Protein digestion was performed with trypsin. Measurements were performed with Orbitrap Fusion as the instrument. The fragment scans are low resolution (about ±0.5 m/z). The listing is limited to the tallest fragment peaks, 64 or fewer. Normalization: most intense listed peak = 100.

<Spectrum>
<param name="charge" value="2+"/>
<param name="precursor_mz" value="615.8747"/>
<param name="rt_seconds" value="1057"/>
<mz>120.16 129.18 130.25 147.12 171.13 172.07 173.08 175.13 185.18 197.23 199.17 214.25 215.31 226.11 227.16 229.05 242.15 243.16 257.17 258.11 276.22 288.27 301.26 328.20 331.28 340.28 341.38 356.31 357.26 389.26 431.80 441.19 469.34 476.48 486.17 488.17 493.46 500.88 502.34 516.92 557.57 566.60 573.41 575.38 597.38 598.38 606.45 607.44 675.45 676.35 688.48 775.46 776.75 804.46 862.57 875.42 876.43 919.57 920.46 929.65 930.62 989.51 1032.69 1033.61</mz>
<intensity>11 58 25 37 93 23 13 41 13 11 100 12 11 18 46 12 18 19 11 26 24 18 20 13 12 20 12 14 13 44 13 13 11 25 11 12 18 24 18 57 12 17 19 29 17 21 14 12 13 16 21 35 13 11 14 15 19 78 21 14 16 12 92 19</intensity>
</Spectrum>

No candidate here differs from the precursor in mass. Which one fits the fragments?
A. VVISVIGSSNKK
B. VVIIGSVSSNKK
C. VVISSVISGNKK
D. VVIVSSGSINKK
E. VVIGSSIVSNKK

Choice E (VVIGSSIVSNKK).

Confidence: confident
Annotation:
| m/z | ion |
|---|---|
| 147.12 | y1 +K |
| 389.26 | y3 +NK |
| 575.38 | y5 +VS |
| 688.48 | y6 +I |
| 775.46 | y7 +S |
| 862.57 | y8 +S |
| 431.80 | y8++ |
| 919.57 | y9 +G |
| 1032.69 | y10 +I |
| 516.92 | y10++ |
| 566.60 | y11++ +V |
| 199.17 | b2 +VV |
| 129.18 | y1-H2O |
| 257.17 | y2-H2O |
| 171.13 | a2 |
| 920.46 | y9 13C |
| 1033.61 | y10 13C |